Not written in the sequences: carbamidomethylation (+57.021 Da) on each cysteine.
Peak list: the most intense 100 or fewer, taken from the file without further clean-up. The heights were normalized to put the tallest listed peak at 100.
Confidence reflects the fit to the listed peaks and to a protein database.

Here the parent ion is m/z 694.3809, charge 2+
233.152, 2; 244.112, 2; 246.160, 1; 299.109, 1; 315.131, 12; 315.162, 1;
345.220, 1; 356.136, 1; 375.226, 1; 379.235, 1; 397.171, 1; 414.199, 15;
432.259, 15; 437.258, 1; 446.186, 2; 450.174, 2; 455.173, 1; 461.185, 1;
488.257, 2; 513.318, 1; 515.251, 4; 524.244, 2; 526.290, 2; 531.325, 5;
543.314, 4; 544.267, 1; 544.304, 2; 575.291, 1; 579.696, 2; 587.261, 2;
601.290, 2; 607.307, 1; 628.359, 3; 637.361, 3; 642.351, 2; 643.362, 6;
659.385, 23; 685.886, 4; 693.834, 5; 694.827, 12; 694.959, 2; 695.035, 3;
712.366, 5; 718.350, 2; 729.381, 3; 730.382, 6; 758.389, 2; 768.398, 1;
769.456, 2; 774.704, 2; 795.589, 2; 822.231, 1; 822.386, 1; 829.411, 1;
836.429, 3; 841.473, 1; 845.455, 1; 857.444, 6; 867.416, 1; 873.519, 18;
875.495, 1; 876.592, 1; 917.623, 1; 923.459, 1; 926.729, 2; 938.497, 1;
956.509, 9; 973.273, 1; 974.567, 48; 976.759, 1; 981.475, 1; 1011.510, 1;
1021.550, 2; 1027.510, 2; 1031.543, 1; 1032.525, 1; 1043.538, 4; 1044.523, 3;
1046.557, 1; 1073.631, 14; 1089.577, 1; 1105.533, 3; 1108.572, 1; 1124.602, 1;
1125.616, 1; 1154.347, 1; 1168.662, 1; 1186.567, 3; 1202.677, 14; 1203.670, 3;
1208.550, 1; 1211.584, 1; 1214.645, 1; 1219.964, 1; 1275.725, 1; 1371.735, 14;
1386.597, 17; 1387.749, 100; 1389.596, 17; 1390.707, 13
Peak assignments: 246.160 (y2) | 345.220 (y3) | 432.259 (y4) | 531.325 (y5) | 659.385 (y6) | 873.519 (y7) | 437.258 (y7++) | 974.567 (y8) | 1073.631 (y9) | 1202.677 (y10) | 637.361 (y11++) | 315.131 (b3) | 414.199 (b4) | 515.251 (b5) | 729.381 (b6) | 857.444 (b7) | 956.509 (b8) | 1043.538 (b9) | 513.318 (y5-H2O) | 642.351 (y6-NH3) | 628.359 (y11-H2O++) | 397.171 (b4-NH3) | 938.497 (b8-H2O) | 1124.602 (b10-H2O) | 543.314 (int. VTK[hydroxyisobutyryl]Q) | 1203.670 (y10 isotope)
Candidate: NAEVTK[hydroxyisobutyryl]QVSVAR
Estimated probability: 90%
Modified residues: hydroxyisobutyrylation on K6; Molecular formula: C58H102N18O21; Explained intensity: 42%; Bonds covered: 10 of 11; Protein's organism: Mus musculus; Precursor neutral mass: 1386.747 Da; Stretches of unproven order: A11-R12

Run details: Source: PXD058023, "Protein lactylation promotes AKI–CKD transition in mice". The sample was obtained from Mus musculus. Sample conditions: material: kidney. The proteins were cleaved with trypsin. These spectra were measured on timsTOF Pro. Processing: isotope clusters collapsed and converted to charge 1; other peaks left as measured.